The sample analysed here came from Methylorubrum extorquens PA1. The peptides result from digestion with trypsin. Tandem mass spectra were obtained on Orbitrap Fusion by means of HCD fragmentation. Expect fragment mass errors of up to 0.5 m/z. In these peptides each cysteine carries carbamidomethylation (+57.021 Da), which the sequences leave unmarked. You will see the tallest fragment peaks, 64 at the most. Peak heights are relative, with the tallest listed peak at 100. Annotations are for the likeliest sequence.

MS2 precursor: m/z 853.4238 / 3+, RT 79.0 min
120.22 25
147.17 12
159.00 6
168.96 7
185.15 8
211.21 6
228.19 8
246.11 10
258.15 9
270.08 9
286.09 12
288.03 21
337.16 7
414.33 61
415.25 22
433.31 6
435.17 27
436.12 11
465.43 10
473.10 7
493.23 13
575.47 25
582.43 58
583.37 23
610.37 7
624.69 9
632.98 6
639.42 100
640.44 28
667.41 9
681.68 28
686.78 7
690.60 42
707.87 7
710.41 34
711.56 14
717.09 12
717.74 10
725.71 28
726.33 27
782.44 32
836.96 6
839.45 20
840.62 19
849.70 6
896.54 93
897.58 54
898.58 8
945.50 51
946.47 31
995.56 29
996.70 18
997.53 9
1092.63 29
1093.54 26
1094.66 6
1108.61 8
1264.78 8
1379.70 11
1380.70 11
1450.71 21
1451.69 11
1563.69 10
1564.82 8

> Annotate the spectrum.
147.17 = y1 +K, 246.11 = y2 +V, 414.33 = y4 +PA, 582.43 = y6 +PA, 639.42 = y7 +G, 710.41 = y8 +A, 839.45 = y9 +E, 896.54 = y10 +G, 995.56 = y11 +V, 1108.61 = y12 +L, 168.96 = b2 +[-17.0265]-QG, 610.37 = b6, 667.41 = b7 +G, 945.50 = b9 +DY, 1092.63 = b10 +F, 575.47 = b11++ +G, 1264.78 = b12 +D, 632.98 = b12++, 1379.70 = b13 +D, 690.60 = b13++, 1450.71 = b14 +A, 1563.69 = b15 +L, 228.19 = y2-H2O, 717.09 = b14-H2O++, 782.44 = b8 or b15++, 120.22 = Imm-F, 415.25 = y4 iso1, 583.37 = y6 iso1, 640.44 = y7 iso1, 711.56 = y8 iso1, 897.58 = y10 iso1, 996.70 = y11 iso1, 1380.70 = b13 iso1, 1451.69 = b14 iso1, 1564.82 = b15 iso1

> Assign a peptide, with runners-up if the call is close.
[-17.0265]-QGLATRGDYFGDDALVGEAGPAPAVK (0.99)